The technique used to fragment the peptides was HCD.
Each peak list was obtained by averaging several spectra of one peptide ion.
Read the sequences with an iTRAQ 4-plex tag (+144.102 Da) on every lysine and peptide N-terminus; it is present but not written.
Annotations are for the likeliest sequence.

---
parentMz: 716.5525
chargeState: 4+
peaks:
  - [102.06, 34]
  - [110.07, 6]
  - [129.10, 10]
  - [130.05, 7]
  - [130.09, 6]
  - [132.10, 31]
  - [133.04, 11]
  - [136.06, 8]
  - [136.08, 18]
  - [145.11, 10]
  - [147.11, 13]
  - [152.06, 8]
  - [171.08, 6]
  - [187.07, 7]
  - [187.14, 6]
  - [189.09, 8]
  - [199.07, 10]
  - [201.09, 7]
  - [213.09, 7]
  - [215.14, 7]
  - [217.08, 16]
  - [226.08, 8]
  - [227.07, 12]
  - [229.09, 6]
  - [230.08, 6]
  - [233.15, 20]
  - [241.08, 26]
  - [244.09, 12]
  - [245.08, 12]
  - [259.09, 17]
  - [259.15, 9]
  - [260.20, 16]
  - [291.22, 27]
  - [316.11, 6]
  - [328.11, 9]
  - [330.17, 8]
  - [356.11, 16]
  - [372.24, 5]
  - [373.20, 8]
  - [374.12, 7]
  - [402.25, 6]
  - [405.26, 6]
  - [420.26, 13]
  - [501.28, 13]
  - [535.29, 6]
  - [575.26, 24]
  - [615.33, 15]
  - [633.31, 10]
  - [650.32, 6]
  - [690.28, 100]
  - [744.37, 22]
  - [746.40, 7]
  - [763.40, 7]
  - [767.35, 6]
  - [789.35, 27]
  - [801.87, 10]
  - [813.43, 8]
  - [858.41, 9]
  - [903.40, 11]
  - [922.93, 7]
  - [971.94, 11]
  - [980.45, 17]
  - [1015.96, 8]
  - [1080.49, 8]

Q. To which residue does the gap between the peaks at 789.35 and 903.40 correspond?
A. The residue mass of asparagine (N) is 114.04, which matches the gap of 114.05.

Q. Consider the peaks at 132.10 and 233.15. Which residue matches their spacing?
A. Here the gap is 101.05, a match for threonine (T) with its residue mass of 101.05.

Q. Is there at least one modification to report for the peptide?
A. Yes (phosphorylation on S12).

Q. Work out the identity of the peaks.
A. y1+ (132.10), y2+ (233.15), b1+ (259.15), b2+ (373.20), b4+ (575.26), b5+ (690.28), b6+ (789.35), b7+ (903.40), b11++ (767.35), y2-H2O+ (215.14), y3-H2O+ (330.17), b13-H3PO4++ (858.41), b14-H3PO4++ (922.93), b15-H3PO4++ (980.45), b16-H3PO4++ (1015.96), b17-H3PO4++ (1080.49), internal EDA (316.11), internal EED-H2O (356.11), internal EED (374.12), immonium E (102.06), cleaved tag (145.11)

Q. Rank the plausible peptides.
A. NNSDDVNEDNKS[Phospho]LEDAEEEDTI - near certain

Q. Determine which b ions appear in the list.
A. b1, b2, b4, b5, b6, b7 and b11.

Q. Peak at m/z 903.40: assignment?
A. The peak at m/z 903.40 is b7+: the first 7 residues (NNSDDVN), charge 1+.